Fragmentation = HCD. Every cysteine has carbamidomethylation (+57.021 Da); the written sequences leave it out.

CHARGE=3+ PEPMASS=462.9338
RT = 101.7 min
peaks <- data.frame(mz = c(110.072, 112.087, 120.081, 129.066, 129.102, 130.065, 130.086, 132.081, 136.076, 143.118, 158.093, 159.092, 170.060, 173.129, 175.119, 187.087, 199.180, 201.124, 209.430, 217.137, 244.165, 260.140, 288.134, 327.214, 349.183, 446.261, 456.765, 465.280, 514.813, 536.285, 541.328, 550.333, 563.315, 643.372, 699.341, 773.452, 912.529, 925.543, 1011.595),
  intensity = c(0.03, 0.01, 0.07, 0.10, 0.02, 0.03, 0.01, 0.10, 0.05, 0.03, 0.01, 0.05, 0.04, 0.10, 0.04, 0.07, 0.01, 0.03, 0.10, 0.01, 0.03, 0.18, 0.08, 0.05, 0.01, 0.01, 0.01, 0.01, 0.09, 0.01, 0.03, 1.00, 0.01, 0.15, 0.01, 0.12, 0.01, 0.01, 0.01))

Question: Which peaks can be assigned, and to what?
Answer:
175.12: y1
349.18: y3
563.32: y5
773.45: y7
465.28: y8^2
514.81: y9^2
550.33: y10^2
643.37: y11^2
288.13: b2
158.09: y1-NH3
912.53: y8-NH3
456.77: y8-NH3^2
1011.60: y9-NH3
541.33: y10-H2O^2
260.14: a2
173.13: internal LS-CO
201.12: internal LS
327.21: internal AVR
112.09: immonium R-NH3
159.09: immonium W

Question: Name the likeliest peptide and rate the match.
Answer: TWAVRPLTLSSR, 99%